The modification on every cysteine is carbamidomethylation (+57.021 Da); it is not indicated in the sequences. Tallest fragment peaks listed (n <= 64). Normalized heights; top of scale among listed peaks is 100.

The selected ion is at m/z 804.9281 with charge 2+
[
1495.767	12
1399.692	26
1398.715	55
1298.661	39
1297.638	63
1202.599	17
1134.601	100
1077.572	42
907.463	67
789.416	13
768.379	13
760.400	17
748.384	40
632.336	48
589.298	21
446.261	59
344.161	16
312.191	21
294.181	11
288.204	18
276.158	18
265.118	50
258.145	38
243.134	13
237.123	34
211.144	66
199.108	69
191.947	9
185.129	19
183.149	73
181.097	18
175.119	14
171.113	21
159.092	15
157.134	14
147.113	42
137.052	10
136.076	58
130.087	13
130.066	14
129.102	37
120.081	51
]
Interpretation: LPTYGGIFQWGLEK, very strong
Molecular formula: C78H113N17O20; Monoisotopic mass: 1607.8348 Da; Backbone bonds with an ion: 12 of 13; Neutral mass: 1607.842 Da; Order not shown by the fragments: G11-L12
Fragment assignments: 120.081 (imm F), 129.102 (y1-H2O), 130.087 (y1-NH3), 136.076 (imm Y), 147.113 (y1), 159.092 (imm W), 171.113 (int GI), 181.097 (int PT-H2O), 183.149 (a2), 199.108 (int PT), 211.144 (b2), 237.123 (int TY-CO), 243.134 (int LE), 258.145 (y2-H2O), 265.118 (int TY), 276.158 (y2), 294.181 (b3-H2O), 312.191 (b3), 446.261 (y4), 589.298 (b6), 632.336 (y5), 748.384 (y13++), 760.400 (y6), 907.463 (y7), 1077.572 (y9), 1134.601 (y10), 1202.599 (b11-H2O), 1297.638 (y11), 1398.715 (y12), 1495.767 (y13)

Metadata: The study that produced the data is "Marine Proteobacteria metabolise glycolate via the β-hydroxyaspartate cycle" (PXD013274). The sample originates from Paracoccus denitrificans PD1222. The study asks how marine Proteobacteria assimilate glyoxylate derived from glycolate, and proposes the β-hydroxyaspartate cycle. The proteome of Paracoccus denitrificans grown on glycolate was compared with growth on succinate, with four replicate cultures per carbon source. The sample: strain: PD1222; material: cells; time: mid-exponential phase; extract: SDS lysate, tryptic peptides (SP3). Proteolytic enzyme: trypsin. MS used: Q Exactive.